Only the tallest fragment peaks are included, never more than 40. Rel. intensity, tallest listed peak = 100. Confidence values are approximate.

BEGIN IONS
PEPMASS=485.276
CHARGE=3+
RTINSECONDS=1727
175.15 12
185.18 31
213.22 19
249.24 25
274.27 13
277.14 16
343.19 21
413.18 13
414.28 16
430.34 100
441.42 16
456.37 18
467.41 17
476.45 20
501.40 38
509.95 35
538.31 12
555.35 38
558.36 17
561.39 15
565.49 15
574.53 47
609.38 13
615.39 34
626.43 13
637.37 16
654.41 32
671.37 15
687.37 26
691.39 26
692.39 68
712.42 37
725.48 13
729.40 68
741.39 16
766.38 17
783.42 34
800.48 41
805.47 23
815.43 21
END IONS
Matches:
1. VIVENVANNAGVVR: 0.99
Formula: C62H108N20O20
Calculated mass: 1452.8049 Da
Share of listed intensity explained: 47%
Bonds covered: 9 of 13
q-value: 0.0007
Precursor neutral mass: 1452.806 Da
Residues whose order the peaks leave open: V1-I2, V3-N5, G11-V12
Ion assignments: 175.15 = y1+ | 185.18 = a2+ | 213.22 = b2+ | 274.27 = y2+ | 430.34 = y4+ | 441.42 = b4+ or y9-H2O++ | 501.40 = y5+ | 538.31 = b5-NH3+ | 555.35 = b5+ | 615.39 = y6+ | 626.43 = a6+ | 637.37 = b6-NH3+ | 654.41 = b6+ | 725.48 = b7+ | 729.40 = y7+ | 800.48 = y8+

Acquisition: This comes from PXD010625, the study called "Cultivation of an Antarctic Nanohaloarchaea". Sample conditions: run type: fraction series; organism: Candidatus Nanohaloarchaeum antarcticus with Halorubrum lacusprofundi (enrichment co-culture); material: cells (whole cell protein extract); extract: SDS-PAGE gel slice, in-gel trypsin digest; fraction: gel slice below 52 kDa. The protease here was trypsin. Note that the instrument was Orbitrap Fusion Lumos. Low-resolution MS/MS; allow 0.5 m/z on fragment masses.